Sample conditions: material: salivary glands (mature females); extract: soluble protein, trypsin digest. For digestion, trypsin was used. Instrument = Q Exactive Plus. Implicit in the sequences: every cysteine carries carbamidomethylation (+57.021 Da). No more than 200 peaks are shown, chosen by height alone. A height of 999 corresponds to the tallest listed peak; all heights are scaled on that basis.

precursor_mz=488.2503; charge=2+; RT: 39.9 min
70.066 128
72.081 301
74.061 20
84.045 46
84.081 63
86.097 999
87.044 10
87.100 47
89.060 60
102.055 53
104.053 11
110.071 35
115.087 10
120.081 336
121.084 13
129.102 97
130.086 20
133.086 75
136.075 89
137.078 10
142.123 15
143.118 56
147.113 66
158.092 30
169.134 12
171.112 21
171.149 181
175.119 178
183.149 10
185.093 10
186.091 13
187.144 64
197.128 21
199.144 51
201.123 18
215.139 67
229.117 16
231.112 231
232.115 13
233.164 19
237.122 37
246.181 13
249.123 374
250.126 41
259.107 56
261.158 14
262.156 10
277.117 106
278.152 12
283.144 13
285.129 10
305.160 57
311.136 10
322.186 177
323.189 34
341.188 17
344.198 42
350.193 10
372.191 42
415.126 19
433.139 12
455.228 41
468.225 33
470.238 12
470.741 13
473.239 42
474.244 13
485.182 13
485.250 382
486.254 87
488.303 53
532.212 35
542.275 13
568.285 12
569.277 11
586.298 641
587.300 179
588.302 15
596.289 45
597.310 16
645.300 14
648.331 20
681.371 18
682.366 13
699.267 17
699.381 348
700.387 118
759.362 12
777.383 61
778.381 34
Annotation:
y1 +R 175.12
y2 +F 322.19
y3 +Y 485.25
y4 +T 586.30
y5 +L 699.38
y5^2 350.19
b2 +EF 277.12
y1-NH3 158.09
y2-NH3 305.16
y3-NH3 468.23
y4-H2O 568.29
y5-H2O 681.37
y5-H2O^2 341.19
b2-H2O 259.11
b3-H2O 372.19
b4-H2O 473.24
a1 102.06
a2 249.12
int(LT-CO) 187.14
int(LT-H2O) 197.13
int(LT) 215.14
int(FL-CO) 233.16
int(FL) 261.16
int(YF-CO) 283.14
int(YF) 311.14
imm(T) 74.06
imm(E-H2O) 84.05
imm(L/I) 86.10
imm(F) 120.08
imm(Y) 136.08
imm(L/I)+i 87.10
imm(F)+i 121.08
imm(Y)+i 137.08
a2+i 250.13
y2+i 323.19
b4-H2O+i 474.24
y3+i 486.25
y4+i 587.30
y4+2i 588.30
y5+i 700.39
Candidates:
1. EFLTYFR (confident)
Mods: none
Formula: C48H66N10O12
Matched intensity: 70%
Bond coverage: 5 of 6
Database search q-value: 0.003
Precursor neutral mass: 974.486 Da
Residues the ladder does not order: E1-F2